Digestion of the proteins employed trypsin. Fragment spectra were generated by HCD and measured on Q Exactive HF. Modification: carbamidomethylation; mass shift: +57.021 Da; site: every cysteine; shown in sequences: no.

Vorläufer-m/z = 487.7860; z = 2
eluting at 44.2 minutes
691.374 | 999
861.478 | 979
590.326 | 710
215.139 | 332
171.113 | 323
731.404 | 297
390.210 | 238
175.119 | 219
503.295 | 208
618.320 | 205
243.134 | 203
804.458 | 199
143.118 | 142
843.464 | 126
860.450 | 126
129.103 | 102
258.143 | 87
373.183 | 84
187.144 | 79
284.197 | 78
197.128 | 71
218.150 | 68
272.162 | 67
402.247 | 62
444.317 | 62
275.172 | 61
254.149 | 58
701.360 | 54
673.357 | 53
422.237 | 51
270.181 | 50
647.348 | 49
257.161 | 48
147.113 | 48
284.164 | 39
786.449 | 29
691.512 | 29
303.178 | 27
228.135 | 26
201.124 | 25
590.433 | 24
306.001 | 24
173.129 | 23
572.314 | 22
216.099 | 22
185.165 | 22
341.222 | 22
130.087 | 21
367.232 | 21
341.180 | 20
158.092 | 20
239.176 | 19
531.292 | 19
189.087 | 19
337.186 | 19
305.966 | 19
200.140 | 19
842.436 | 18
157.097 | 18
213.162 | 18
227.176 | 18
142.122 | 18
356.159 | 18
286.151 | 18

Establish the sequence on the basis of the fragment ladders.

Converting the precursor at m/z 487.7860 (2+) to neutral mass gives 973.557 Da.

y series, reading in from the C-terminus, initial value water plus a proton (19.018):
y1 175.119: +156.101 = R
y2 303.178: +128.059 = Q
y3 390.210: +87.032 = S
y4 503.295: +113.085 = L/I
y5 590.326: +87.031 = S
y6 691.374: +101.048 = T
y7 804.458: +113.084 = L/I
y8 861.478: +57.020 = G
Gap between the last y ion and the whole peptide (MH+): 113.09 = L/I

b series | from N-terminus | start H+ (1.007):
b2 171.113: +170.106 = a mass that would fit A + V, or G + L/I
b3 284.197: +113.084 = L/I

The spectrum matches IGLTSISQR, whose calculated mass is 973.556 Da. The mass differences alone cannot distinguish L from I.

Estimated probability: 0.99
Assignments: 143.118 is a2, 158.092 is y1-NH3, 171.113 is b2, 173.129 is SI-CO internal, 175.119 is y1, 187.144 is LT-CO internal, 189.087 is TS internal, 197.128 is LT-H2O internal, 201.124 is SI internal, 215.139 is LT internal, 216.099 is SQ internal, 254.149 is GLT-H2O internal, 272.162 is GLT internal, 284.197 is b3, 286.151 is y2-NH3, 303.178 is y2, 337.186 is y6-H2O++, 367.232 is b4-H2O, 373.183 is y3-NH3, 390.210 is y3, 422.237 is y8-H2O++, 503.295 is y4, 572.314 is y5-H2O, 590.326 is y5, 673.357 is y6-H2O, 691.374 is y6, 786.449 is y7-H2O, 804.458 is y7, 843.464 is y8-H2O, 861.478 is y8